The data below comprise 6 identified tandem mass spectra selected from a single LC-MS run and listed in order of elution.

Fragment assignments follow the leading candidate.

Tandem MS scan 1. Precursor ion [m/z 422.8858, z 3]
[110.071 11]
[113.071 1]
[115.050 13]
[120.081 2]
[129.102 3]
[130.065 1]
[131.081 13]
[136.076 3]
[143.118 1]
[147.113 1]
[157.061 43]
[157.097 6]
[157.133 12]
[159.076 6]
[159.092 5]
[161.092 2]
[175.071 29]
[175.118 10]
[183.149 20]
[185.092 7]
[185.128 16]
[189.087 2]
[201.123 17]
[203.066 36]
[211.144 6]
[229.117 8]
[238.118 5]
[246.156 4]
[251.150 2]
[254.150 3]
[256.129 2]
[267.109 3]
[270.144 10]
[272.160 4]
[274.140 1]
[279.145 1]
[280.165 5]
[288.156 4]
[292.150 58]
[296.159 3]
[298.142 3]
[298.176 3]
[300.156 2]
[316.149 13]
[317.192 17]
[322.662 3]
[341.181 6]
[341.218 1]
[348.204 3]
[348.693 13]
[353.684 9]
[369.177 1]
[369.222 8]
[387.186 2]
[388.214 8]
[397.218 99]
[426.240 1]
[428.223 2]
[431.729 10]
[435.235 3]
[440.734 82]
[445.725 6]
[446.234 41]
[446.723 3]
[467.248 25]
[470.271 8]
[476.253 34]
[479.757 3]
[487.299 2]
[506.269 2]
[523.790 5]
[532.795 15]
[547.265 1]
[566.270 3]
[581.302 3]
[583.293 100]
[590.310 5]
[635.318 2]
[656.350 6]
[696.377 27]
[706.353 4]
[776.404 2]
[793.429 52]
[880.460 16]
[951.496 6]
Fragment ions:
y1: 175.118
y2: 246.156
y3: 317.192
y4: 446.234
y5: 583.293
y5^2: 292.150
y6: 696.377
y6^2: 348.693
y7: 793.429
y7^2: 397.218
y8: 880.460
y8^2: 440.734
y9: 951.496
y9^2: 476.253
y10^2: 532.795
y11^2: 590.310
b2: 203.066
b3: 316.149
b4: 387.186
y4-H2O: 428.223
y5-NH3: 566.270
y7-NH3: 776.404
y7-H2O^2: 388.214
y8-H2O^2: 431.729
y9-H2O^2: 467.248
y10-H2O^2: 523.790
y11-H2O^2: 581.302
b3-H2O: 298.142
b4-H2O: 369.177
a2: 175.071
a3: 288.156
int AS-CO: 131.081
int SP-CO: 157.097
int LA-CO: 157.133
int AS: 159.076
int PI-CO: 183.149
int SP: 185.092
int LA: 185.128
int DL-CO: 201.123
int PI: 211.144
int DL: 229.117
int ASP-H2O: 238.118
int IH: 251.150
int LAS-H2O: 254.150
int ASP: 256.129
int HE: 267.109
int LAS: 272.160
int SPI-H2O: 280.165
int SPI: 298.176
int DLA: 300.156
int PIH: 348.204
int SPIH: 435.235
H immonium: 110.071
Peptide candidates:
1) SDLASPIHEAAR, 99%
Molecular formula: C53H87N17O19
Neutral mass: 1265.636 Da
Order not fixed by the main ion series: none

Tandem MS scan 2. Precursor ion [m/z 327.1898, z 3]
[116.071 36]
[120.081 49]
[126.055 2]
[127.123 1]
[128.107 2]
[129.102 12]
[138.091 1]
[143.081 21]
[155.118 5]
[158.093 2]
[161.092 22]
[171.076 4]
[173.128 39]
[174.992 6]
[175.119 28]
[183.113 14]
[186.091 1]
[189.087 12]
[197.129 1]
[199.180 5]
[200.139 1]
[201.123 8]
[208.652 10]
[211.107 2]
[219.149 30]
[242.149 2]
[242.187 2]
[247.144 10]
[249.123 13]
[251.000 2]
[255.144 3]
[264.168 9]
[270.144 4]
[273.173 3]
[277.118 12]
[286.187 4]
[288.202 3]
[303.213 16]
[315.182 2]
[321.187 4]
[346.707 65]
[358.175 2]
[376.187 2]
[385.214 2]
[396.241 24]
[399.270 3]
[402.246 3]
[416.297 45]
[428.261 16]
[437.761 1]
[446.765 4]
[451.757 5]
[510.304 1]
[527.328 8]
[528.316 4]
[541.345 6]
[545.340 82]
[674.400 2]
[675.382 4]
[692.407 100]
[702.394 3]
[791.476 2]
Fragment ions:
y1: 175.119
y2: 303.213
y3: 416.297
y3^2: 208.652
y4: 545.340
y4^2: 273.173
y5: 692.407
y5^2: 346.707
y6: 791.476
y6^2: 396.241
y7^2: 446.765
b2: 189.087
y1-NH3: 158.093
y2-NH3: 286.187
y3-NH3: 399.270
y3-NH3^2: 200.139
y4-H2O: 527.328
y4-NH3: 528.316
y4-H2O^2: 264.168
y5-H2O: 674.400
y5-NH3: 675.382
y7-H2O^2: 437.761
b2-H2O: 171.076
b3-H2O: 270.144
a2: 161.092
p-H2O^3: 321.187
int TV-CO: 173.128
int TV-H2O: 183.113
int TV: 201.123
int VF-CO: 219.149
int LK: 242.187
int VF: 247.144
int FE-CO: 249.123
int FE: 277.118
int VFE-H2O: 358.175
int VFE: 376.187
F immonium: 120.081
Peptide candidates:
1) STVFELKR, 99%
Molecular formula: C44H74N12O13
Neutral mass: 978.548 Da
Order not fixed by the main ion series: none

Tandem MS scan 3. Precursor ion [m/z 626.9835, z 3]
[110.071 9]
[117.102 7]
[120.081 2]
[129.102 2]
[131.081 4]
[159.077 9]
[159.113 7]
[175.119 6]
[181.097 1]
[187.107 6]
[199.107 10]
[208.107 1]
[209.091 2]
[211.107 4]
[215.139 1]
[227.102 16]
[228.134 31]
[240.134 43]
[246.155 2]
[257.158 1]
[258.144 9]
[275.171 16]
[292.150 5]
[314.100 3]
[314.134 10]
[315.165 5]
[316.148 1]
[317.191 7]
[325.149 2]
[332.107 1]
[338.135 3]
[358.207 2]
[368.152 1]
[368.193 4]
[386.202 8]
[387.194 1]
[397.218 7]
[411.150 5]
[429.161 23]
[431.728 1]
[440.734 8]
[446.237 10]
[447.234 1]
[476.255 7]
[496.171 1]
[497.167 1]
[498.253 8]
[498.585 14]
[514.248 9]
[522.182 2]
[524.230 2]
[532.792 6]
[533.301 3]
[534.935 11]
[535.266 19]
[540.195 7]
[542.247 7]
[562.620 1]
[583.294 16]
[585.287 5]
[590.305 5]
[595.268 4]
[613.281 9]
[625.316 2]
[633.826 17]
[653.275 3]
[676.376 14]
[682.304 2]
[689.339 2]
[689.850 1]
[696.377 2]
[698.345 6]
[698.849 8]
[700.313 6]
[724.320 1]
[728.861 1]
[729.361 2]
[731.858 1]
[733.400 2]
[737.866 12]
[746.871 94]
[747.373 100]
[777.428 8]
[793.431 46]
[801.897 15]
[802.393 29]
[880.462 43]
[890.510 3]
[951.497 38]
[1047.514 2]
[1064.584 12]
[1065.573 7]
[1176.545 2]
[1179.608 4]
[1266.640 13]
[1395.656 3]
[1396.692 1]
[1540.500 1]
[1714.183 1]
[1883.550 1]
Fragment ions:
y1: 175.119
y2: 246.155
y3: 317.191
y4: 446.237
y5: 583.294
y5^2: 292.150
y6: 696.377
y7: 793.431
y7^2: 397.218
y8: 880.462
y8^2: 440.734
y9: 951.497
y9^2: 476.255
y10: 1064.584
y10^2: 532.792
y11: 1179.608
y11^2: 590.305
y12: 1266.640
y12^2: 633.826
y13^2: 698.345
y14^2: 746.871
b2: 159.077
b3: 258.144
b4: 386.202
y8-H2O^2: 431.728
y12-NH3^2: 625.316
y13-H2O^2: 689.339
y14-H2O^2: 737.866
y15-H2O^2: 801.897
y15-NH3^2: 802.393
b3-H2O: 240.134
b4-H2O: 368.193
b6-NH3: 595.268
b7-NH3: 682.304
a2: 131.081
a4: 358.207
int SV-CO: 159.113
int SV: 187.107
int PE-CO: 199.107
int PE-H2O: 209.091
int PE: 227.102
int VQ: 228.134
int ESD-H2O: 314.100
int PES: 314.134
int SVQ: 315.165
int SDL: 316.148
int ESD: 332.107
int PESD: 429.161
int PESDL: 542.247
int PESDLA: 613.281
H immonium: 110.071
y13^2+i: 698.849
y14^2+i: 747.373
Peptide candidates:
1) ASVQPESDLASPIHEAAR via the M+1 peak, 90%
Molecular formula: C79H128N24O29
Neutral mass: 1877.929 Da (M+1 peak)
Order not fixed by the main ion series: A1-S2

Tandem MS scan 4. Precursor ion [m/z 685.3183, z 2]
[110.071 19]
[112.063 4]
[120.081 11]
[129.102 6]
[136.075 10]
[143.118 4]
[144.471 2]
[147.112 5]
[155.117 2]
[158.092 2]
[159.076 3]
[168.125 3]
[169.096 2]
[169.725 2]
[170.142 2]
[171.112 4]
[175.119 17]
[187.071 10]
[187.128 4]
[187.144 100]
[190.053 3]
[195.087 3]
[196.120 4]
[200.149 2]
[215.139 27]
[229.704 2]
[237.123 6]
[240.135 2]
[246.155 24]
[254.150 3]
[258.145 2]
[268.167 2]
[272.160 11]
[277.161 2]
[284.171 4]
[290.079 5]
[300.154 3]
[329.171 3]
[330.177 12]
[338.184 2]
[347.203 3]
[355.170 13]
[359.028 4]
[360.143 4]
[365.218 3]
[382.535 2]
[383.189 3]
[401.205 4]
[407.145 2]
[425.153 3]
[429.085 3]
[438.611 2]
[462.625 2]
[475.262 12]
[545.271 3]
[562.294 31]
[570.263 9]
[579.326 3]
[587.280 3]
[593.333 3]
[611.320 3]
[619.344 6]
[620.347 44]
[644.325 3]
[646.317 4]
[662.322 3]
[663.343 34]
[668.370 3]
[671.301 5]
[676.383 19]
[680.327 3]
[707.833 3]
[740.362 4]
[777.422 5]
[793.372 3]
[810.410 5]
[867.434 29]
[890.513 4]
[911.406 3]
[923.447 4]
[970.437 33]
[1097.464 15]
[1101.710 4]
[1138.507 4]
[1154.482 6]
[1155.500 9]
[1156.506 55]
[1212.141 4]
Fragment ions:
y1: 175.119
y2: 246.155
y3: 347.203
y4: 475.262
y5: 562.294
y6: 663.343
y7: 810.410
y8: 867.434
y10: 1156.506
y1-NH3: 158.092
y3-NH3: 330.177
y5-NH3: 545.271
y6-NH3: 646.317
a1: 129.102
F immonium: 120.081
Peptide candidates:
1) [+43.0058]-LGEC[+57.0215]GFTSQTAR, 90%
Molecular formula: C55H88N18O21S
Neutral mass: 1368.622 Da
Order not fixed by the main ion series: L1-G2, E3-C4

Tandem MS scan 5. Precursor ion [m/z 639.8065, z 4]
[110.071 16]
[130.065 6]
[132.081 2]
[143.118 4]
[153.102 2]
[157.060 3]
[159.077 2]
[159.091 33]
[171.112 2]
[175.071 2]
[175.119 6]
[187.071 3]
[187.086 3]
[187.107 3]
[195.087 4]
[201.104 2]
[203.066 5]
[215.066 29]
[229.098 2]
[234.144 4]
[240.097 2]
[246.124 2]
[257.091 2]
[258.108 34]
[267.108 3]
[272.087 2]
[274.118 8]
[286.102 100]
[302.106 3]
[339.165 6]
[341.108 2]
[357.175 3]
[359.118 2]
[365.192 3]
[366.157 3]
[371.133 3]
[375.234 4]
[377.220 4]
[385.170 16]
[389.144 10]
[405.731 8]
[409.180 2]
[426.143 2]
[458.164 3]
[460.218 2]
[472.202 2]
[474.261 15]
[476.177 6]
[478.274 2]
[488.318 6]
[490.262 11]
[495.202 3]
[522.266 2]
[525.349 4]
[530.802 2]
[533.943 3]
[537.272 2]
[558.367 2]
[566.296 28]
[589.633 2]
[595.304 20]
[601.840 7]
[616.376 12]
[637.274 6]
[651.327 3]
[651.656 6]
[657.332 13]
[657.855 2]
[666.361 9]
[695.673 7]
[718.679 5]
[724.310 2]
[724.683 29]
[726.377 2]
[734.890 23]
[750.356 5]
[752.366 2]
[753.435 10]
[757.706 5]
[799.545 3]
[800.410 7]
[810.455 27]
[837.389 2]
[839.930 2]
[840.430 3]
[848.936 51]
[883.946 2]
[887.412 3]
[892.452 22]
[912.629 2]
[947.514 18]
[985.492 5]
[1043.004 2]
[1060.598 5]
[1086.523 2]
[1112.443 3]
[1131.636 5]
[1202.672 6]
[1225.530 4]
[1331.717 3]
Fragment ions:
y1: 175.119
y3: 375.234
y4: 488.318
y5: 616.376
y6: 753.435
y6^2: 377.220
y7: 810.455
y7^2: 405.731
y8: 947.514
y8^2: 474.261
y9: 1060.598
y9^2: 530.802
y10: 1131.636
y11: 1202.672
y11^2: 601.840
y12: 1331.717
y12^2: 666.361
y13^2: 734.890
y13^3: 490.262
y14^2: 800.410
y14^3: 533.943
y15^2: 848.936
y15^3: 566.296
y16^2: 892.452
y16^3: 595.304
y17^2: 985.492
y17^3: 657.332
y18^2: 1043.004
y18^3: 695.673
y19^2: 1086.523
y19^3: 724.683
y20^3: 757.706
b2: 215.066
b3: 286.102
b4: 385.170
b5: 472.202
y13-NH3^2: 726.377
y15-H2O^2: 839.930
y15-NH3^2: 840.430
y16-NH3^2: 883.946
a2: 187.071
a3: 258.108
a4: 357.175
int AV-CO: 143.118
int AV: 171.112
int SD-CO: 175.071
int VS: 187.107
int HG: 195.087
int PM-CO: 201.104
int SD: 203.066
int PM: 229.098
int WS-CO: 246.124
int HE: 267.108
int WS: 274.118
int PMH: 366.157
int SDW-H2O: 371.133
int SDW: 389.144
int HEAA: 409.180
int SDWS: 476.177
int PMHE: 495.202
int PMHEAA: 637.274
H immonium: 110.071
W immonium: 159.091
Peptide candidates:
1) [+42.0106]-GDAVSDWSPMHEAAIHGHQLSLR, 99%
Molecular formula: C110H166N34O35S
Neutral mass: 2555.197 Da
Order not fixed by the main ion series: G1-D2, S21-L22

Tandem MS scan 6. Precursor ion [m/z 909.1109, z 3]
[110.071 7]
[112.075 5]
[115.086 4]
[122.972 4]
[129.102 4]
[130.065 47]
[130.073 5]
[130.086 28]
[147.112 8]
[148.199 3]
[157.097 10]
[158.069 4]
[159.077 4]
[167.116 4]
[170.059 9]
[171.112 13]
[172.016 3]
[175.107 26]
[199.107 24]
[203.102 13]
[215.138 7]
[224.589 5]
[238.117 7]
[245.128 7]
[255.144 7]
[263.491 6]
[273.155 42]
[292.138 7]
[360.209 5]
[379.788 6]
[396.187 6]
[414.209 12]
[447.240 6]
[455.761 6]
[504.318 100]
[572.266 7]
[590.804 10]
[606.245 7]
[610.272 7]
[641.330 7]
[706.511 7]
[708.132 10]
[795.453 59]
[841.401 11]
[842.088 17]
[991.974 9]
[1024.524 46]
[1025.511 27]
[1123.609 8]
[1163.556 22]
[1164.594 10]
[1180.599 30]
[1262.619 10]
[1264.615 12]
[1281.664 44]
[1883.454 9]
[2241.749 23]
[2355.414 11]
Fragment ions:
y1: 147.112
y4: 504.318
y7: 795.453
y9: 1024.524
y10: 1123.609
y11: 1180.599
y11^2: 590.804
y12: 1281.664
y12^2: 641.330
y20^2: 1163.556
y1-H2O: 129.102
y1-NH3: 130.086
y12-NH3: 1264.615
int GV: 157.097
int TG: 159.077
int PT-CO: 171.112
int PT: 199.107
int TL: 215.138
int PF: 245.128
int PGH: 292.138
H immonium: 110.071
Peptide candidates:
1) [+43.0058]-TPTGWTLDQC[+57.0215]IQTGVDNPGHPFIK, 90%
Molecular formula: C120H181N33O38S
Neutral mass: 2724.311 Da
Order not fixed by the main ion series: T1-G4, W5-Q12, D16-N17, P18-H20, P21-I23

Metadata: The sample material stems from Homo sapiens. Method used for fragmentation: HCD.